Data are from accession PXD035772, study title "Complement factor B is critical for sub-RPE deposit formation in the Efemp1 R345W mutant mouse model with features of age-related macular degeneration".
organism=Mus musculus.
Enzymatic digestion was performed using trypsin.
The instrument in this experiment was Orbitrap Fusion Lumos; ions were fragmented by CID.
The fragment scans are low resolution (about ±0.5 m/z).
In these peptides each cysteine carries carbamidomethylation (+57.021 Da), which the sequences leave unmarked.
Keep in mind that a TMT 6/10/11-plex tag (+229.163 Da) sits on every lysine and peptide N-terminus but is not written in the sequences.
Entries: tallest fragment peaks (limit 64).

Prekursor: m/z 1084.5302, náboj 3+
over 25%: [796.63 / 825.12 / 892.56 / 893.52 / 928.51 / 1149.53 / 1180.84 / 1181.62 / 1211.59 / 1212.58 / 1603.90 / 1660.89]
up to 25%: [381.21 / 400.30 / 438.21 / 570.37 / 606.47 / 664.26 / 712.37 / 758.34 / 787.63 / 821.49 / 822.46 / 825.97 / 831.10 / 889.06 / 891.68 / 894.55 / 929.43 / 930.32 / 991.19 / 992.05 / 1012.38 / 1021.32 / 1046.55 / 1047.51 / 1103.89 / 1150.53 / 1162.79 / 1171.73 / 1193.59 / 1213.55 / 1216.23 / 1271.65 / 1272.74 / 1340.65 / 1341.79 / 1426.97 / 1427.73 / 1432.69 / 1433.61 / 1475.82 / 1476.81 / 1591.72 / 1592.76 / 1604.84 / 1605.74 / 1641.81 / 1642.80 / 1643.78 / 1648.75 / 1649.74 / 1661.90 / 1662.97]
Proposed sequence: GLP(ox)GPPGAPGPQGFQGPPGEPGEP(ox)GGSGPMGPR
Reliability: less likely, 35%
Close rivals: something else [more likely than not, 65%]
Fragment ions:
| m/z | ion |
|---|---|
| 758.34 | y8+ |
| 928.51 | y10+ |
| 1211.59 | y13+ |
| 606.47 | y13++ |
| 1340.65 | y14+ |
| 1591.72 | y17+ |
| 796.63 | y17++ |
| 1648.75 | y18+ |
| 825.12 | y18++ |
| 889.06 | y19++ |
| 991.19 | y21++ |
| 1180.84 | y25++ |
| 1216.23 | y26++ |
| 1341.79 | y29++ |
| 1426.97 | y31++ |
| 400.30 | b2+ |
| 570.37 | b4+ |
| 821.49 | b7+ |
| 892.56 | b8+ |
| 1271.65 | b12+ |
| 1475.82 | b14+ |
| 1603.90 | b15+ |
| 1660.89 | b16+ |
| 831.10 | b16++ |
| 1021.32 | b20++ |
| 1162.79 | b23++ |
| 1193.59 | y13-H2O+ |
| 1171.73 | y25-H2O++ |
| 1642.80 | b16-H2O+ |
| 822.46 | b7+ iso1 |
| 893.52 | b8+ iso1 |
| 929.43 | y10+ iso1 |
| 1212.58 | y13+ iso1 |
| 1272.74 | b12+ iso1 |
| 1476.81 | b14+ iso1 |
| 1592.76 | y17+ iso1 |
| 1604.84 | b15+ iso1 |
| 1643.78 | b16-H2O+ iso1 |
| 1649.74 | y18+ iso1 |
| 1661.90 | b16+ iso1 |